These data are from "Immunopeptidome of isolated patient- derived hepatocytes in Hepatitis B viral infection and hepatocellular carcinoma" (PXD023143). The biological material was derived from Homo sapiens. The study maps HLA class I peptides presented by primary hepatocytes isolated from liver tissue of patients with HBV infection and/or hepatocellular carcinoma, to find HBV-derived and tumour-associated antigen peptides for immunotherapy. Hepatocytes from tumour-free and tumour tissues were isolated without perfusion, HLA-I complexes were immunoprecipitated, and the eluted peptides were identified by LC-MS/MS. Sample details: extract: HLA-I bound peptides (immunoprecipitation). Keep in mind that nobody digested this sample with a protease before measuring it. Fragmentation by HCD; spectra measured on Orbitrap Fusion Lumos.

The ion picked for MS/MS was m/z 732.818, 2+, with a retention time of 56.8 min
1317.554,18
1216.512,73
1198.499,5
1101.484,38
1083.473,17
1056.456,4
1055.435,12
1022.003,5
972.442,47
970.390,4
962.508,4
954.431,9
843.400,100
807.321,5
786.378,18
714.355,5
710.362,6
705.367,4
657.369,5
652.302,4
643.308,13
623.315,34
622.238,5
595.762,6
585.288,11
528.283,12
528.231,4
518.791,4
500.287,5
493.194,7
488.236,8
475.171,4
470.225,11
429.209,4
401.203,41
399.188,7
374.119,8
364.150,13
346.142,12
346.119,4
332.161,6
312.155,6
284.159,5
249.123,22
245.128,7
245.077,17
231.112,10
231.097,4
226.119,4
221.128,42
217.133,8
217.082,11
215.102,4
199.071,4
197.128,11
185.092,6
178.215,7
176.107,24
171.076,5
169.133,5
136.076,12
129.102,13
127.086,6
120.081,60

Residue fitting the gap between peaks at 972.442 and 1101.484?
It works out to 129.042, which fits glutamate (E) (residue mass 129.043).

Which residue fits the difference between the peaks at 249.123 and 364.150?
The interval measures 115.027 and matches aspartate (D), residue mass 115.027.

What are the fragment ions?
y5: 623.315
y6: 786.378
y7: 843.400
y8: 972.442
y9: 1101.484
y10: 1216.512
y11: 1317.554
b2: 249.123
b3: 364.150
b4: 493.194
b5: 622.238
b9: 1055.435
y8-H2O: 954.431
y9-H2O: 1083.473
y10-H2O: 1198.499
b2-H2O: 231.112
b3-H2O: 346.142
a2: 221.128
internal TD-H2O: 199.071
internal TD: 217.082
internal DE: 245.077
internal DEE: 374.119
internal TDEE: 475.171
imm F: 120.081
imm Y: 136.076

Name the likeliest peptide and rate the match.
FTDEEGYGRYLD (confident, 99%)

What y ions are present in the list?
y5, y6, y7, y8, y9, y10 and y11.